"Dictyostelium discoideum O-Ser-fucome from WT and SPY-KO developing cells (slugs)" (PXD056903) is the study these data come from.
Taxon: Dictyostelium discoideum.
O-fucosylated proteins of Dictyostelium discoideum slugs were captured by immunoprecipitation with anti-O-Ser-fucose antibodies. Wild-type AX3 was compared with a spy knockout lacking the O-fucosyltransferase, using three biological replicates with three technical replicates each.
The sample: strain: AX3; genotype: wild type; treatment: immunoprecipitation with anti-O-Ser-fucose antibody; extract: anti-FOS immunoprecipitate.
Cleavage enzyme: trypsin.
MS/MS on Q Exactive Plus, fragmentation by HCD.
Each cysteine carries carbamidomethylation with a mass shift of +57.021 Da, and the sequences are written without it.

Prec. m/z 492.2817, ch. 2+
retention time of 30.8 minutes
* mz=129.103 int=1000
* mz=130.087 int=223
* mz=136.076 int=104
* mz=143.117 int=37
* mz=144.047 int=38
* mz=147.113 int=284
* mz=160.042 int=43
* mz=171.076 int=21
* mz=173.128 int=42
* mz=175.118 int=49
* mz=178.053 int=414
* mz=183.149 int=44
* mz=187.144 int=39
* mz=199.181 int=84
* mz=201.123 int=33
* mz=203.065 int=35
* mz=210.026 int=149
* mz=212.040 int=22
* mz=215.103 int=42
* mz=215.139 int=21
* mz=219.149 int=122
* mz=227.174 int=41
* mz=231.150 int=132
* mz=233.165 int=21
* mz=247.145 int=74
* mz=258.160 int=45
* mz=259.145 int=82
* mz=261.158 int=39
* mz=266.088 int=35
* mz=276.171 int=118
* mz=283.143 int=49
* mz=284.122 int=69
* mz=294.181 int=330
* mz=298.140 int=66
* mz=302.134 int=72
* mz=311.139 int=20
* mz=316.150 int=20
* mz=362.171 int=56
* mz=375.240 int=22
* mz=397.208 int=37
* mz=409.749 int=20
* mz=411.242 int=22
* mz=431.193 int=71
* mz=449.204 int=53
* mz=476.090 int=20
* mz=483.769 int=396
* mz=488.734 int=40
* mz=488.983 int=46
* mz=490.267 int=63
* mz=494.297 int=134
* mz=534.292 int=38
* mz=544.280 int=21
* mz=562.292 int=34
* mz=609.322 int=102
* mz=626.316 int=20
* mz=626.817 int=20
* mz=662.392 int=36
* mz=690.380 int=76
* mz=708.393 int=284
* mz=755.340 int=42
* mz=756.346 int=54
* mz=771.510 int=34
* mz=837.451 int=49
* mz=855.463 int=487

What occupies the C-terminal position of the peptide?
Lysine (K).

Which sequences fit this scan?
KFVDSIFK
Probability correct: 99%

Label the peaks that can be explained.
129.103 y1-H2O; 855.463 y7; 483.769 precursor-NH3++; 294.181 y2; 708.393 y6; 147.113 y1; 130.087 y1-NH3; 494.297 y4; 219.149 int FV-CO; 276.171 b2; 609.322 y5; 259.145 b2-NH3; 690.380 b6; 247.145 int FV; 302.134 int VDS; 284.122 int VDS-H2O; 298.140 int DSI-H2O; 490.267 b4; 362.171 int FVD; 449.204 int FVDS; 837.451 b7; 258.160 b2-H2O; 173.128 int SI-CO; 215.103 int VD; 261.158 int IF; 662.392 a6; 203.065 int DS; 201.123 int SI; 375.240 b3; 233.165 int IF-CO; 316.150 int DSI